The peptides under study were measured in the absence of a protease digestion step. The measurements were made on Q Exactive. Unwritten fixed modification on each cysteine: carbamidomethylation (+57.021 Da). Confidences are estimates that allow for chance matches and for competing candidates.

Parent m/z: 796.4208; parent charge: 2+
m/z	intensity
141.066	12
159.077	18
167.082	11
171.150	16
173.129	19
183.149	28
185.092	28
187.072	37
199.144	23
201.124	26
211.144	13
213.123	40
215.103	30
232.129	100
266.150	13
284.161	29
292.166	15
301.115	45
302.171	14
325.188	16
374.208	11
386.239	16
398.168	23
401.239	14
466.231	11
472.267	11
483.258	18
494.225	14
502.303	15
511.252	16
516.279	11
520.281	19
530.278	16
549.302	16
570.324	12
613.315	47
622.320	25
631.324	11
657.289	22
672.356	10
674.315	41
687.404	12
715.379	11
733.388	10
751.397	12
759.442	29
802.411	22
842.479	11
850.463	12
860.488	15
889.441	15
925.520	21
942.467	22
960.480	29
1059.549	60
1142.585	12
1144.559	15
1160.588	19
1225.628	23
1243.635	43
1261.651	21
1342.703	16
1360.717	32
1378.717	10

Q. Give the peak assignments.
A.
- y2, 232.129
- b2, 187.072
- b3, 301.115
- b4, 398.168
- b5, 511.252
- b6, 674.315
- b7, 802.411
- b8, 889.441
- b9, 960.480
- b10, 1059.549
- b10^2, 530.278
- b11, 1160.588
- b12, 1261.651
- b12^2, 631.324
- b13, 1360.717
- y2-17, 215.103
- b5-17, 494.225
- b6-17, 657.289
- b9-18, 942.467
- b11-18, 1142.585
- b12-18, 1243.635
- b12-18^2, 622.320
- b13-18, 1342.703
- a2, 159.077
- a5, 483.258
- internal-VV-28, 171.150
- internal-VT-28, 173.129
- internal-PI-28, 183.149
- internal-VV, 199.144
- internal-VT, 201.124
- internal-PI, 211.144
- internal-VTT-18, 284.161
- internal-YK, 292.166
- internal-VTT, 302.171
- internal-NPI, 325.188
- internal-PIY, 374.208
- internal-KSAV, 386.239
- internal-VTTV, 401.239
- internal-PIYK, 502.303

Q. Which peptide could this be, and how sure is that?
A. GENPIYKSAVTTVVN
Estimated confidence: 0.99
Other possibilities: none in contention

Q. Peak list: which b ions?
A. b2, b3, b4, b5, b6, b7, b8, b9, b10, b11, b12 and b13.

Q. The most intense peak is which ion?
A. Ion y2 is the peak at m/z 232.129: the last 2 residues (VN), charge 1+.

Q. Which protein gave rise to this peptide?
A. Integrin beta-1 (Itgb1, P09055, Mus musculus), residues 778 to 792.

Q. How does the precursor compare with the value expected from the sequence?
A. Calculated m/z 796.4199 implies an error of +1.1 ppm.